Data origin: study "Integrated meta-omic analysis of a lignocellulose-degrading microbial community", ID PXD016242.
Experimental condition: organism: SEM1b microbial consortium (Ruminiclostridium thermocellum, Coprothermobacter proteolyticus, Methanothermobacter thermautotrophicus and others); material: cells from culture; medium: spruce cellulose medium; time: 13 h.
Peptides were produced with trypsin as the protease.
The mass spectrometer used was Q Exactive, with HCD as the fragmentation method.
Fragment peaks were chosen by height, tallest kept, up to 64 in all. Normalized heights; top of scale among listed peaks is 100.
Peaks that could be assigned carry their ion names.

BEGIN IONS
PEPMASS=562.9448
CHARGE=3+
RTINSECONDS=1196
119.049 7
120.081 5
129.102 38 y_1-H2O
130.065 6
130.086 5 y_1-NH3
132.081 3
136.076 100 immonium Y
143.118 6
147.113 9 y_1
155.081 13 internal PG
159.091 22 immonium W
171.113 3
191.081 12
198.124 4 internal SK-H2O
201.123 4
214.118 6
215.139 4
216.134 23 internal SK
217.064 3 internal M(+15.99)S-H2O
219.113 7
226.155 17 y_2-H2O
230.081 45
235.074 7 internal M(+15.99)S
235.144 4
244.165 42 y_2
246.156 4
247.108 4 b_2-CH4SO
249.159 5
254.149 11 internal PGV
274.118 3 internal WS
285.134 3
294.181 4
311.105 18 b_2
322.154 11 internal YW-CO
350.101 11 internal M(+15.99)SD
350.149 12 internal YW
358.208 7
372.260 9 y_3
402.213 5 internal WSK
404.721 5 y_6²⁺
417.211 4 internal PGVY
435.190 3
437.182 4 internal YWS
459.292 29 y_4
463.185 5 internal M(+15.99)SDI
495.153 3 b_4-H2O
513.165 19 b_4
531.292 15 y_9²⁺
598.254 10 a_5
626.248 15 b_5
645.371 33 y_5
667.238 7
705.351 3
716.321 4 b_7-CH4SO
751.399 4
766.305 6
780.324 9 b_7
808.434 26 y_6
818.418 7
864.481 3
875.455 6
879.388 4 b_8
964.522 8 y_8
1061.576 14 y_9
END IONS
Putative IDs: {"YM(+15.99)SDIPGVYWSKPK": "99%"}
Modifications: oxidation on M2
Chemical formula: C79H115N17O22S
Monoisotopic mass: 1685.8123 Da
Explained intensity: 77%
Protein: Aminotransferase, class I (COPRO5265_0556, B5Y814)
Residues: 318-331
Organism: Coprothermobacter proteolyticus
Order not fixed by the main ion series: Y1-M2, S3-D4